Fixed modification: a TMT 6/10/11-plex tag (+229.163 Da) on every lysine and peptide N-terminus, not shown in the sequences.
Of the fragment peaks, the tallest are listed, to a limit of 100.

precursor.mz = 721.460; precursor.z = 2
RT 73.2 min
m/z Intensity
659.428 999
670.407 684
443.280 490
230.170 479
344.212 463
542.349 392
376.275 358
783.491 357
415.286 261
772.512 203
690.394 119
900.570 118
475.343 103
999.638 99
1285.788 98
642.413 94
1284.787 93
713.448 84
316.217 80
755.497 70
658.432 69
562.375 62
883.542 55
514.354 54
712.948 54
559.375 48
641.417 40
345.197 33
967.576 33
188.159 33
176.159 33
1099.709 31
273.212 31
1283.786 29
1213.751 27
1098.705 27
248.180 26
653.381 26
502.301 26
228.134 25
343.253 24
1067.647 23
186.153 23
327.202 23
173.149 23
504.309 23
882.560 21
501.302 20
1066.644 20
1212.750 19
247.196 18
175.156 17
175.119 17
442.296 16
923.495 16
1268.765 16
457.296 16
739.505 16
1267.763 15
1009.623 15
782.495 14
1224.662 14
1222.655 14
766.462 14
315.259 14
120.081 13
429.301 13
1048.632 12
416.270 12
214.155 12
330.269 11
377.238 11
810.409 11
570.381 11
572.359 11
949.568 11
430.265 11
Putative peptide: NVVQLPSVK - very strong
Monoisotopic mass: 1440.9070 Da
Share of listed intensity explained: 84%
Bond coverage: 8 of 8
Measured neutral mass: 1440.905 Da
Order not shown by the fragments: none
Interpreted peaks: int. VQ 228.134, whole tag 230.170, a1 316.217, int. VVQ 327.202, b1 344.212, y1 376.275, a2 415.286, b2 443.280, y2 475.343, a3 514.354, b3 542.349, y3 562.375, y4-H2O 641.417, a4 642.413, b4-NH3 653.381, y4 659.428, b4 670.407, precursor-NH3^2+ 712.948, precursor-NH3^2+ isotope 713.448, a5 755.497, b5-NH3 766.462, y5 772.512, b5 783.491, y6-H2O 882.560, y6-NH3 883.542, y6 900.570, b7-H2O 949.568, b7 967.576, y7 999.638, b8-H2O 1048.632, b8 1066.644, b8 isotope 1067.647, y8 1098.705, y8 isotope 1099.709

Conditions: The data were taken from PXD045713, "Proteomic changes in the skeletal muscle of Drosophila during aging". Source species: Drosophila melanogaster. Recorded for this sample: run type: fraction series; strain: w1118; material: thorax (skeletal muscle), male; mixed conditions: age 1 week and 8 weeks; fraction: 5. Protease for the digest: trypsin. Which instrument and fragmentation? Orbitrap Fusion and HCD.